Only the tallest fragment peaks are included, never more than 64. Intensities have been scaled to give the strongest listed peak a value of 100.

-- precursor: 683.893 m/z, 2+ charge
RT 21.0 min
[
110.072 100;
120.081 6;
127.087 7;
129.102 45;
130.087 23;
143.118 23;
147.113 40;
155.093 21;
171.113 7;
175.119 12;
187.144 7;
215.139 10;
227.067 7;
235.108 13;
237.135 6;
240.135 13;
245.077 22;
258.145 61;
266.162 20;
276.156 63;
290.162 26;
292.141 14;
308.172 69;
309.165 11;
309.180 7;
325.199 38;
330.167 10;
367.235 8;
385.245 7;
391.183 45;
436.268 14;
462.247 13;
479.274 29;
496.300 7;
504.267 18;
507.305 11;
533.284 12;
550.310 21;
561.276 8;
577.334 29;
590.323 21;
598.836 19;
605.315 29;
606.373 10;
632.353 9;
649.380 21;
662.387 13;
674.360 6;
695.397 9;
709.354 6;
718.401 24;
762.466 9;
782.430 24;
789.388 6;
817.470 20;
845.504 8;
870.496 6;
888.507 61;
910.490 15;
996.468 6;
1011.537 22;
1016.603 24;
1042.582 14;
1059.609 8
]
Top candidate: AVHK[Carbamyl]AVLTIDEK (very likely) / [Carbamyl]-AVHKAVLTIDEK (long shot)
The doubt is over which residue is modified.
Modified residues: carbamylation on K4 | Protein match: Alpha-1-antitrypsin (SERPINA1, P01009) | Taxon: Homo sapiens | Order not shown by the fragments: A1-V2
Fragment annotation for the leading candidate: 110.07 is immonium H, 129.10 is y1-H2O, 130.09 is y1-NH3, 143.12 is a2, 147.11 is y1, 171.11 is b2, 187.14 is internal LT-CO, 215.14 is internal LT, 227.07 is internal DE-H2O, 237.14 is internal VH, 245.08 is internal DE, 258.15 is y2-H2O, 276.16 is y2, 290.16 is b3-H2O, 308.17 is b3, 309.17 is internal HK[Carbamyl], 330.17 is internal TID, 385.25 is internal AVLT, 391.18 is y3, 462.25 is b4-NH3, 479.27 is b4, 504.27 is y4, 533.28 is b5-NH3, 550.31 is b5, 590.32 is y10-NH3++, 598.84 is y10++, 605.32 is y5, 632.35 is b6-NH3, 649.38 is b6, 718.40 is y6, 762.47 is b7, 817.47 is y7, 845.50 is b8-H2O, 870.50 is y8-H2O, 888.51 is y8, 1042.58 is y9-NH3, 1059.61 is y9

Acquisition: The sample was prepared from Homo sapiens. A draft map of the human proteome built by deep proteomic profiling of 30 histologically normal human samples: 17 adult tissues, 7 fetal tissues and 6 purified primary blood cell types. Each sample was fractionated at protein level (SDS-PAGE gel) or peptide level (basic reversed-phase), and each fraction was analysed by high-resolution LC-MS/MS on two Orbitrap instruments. Sample details: clinical group: histologically normal; time: adult; material: adrenal gland; extract: SDS-PAGE gel protein fractionation; method: gel fractionation, LTQ Orbitrap Velos; fraction: 05. Enzymatic digestion was performed using trypsin. Method used for fragmentation: HCD.